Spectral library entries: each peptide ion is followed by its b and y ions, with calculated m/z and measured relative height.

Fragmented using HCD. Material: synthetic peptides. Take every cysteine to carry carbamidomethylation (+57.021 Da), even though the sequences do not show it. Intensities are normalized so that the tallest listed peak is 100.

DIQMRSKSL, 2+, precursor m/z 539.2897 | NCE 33
132.102	10	y1
219.134	29	y2
229.118	24	b2
357.177	11	b3
425.234	24	y7²⁺
430.226	4	b7²⁺
434.261	3	y4
473.742	30	b8²⁺
481.776	16	y8²⁺
590.362	16	y5
644.318	9	b5
721.403	53	y6
731.350	7	b6
849.461	100	y7
859.445	47	b7
946.477	5	b8

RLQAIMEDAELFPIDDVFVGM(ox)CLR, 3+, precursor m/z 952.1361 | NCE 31
175.119	9	y1
270.192	2	b2
288.203	3	y2
398.251	4	b3
421.731	3	b7²⁺
448.234	8	y3
449.717	2	y7²⁺
469.288	5	b4
479.245	19	b8²⁺
514.763	26	b9²⁺
579.285	25	b10²⁺
582.372	30	b5
595.269	7	y4
635.827	9	b11²⁺
652.291	56	y5
709.361	3	b12²⁺
713.413	15	b6
719.347	37	y12²⁺
751.359	29	y6
757.887	2	b13²⁺
792.881	15	y13²⁺
842.455	10	b7
898.427	47	y7
957.482	29	b8
997.496	14	y8
1028.519	22	b9
1112.523	15	y9
1130.570	2	b20²⁺
1157.562	100	b10
1227.550	29	y10
1270.646	62	b11
1340.634	9	y11
1340.645	9	b23²⁺
1417.714	80	b12
1437.687	79	y12
1584.755	6	y13
1857.905	2	b16

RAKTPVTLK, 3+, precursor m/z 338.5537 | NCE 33
147.113	100	y1
228.146	29	b2
229.148	27	b4²⁺
260.197	39	y2
279.186	27	y5²⁺
356.240	75	b3
361.245	46	y3
457.288	9	b4
460.313	22	y4
557.366	26	y5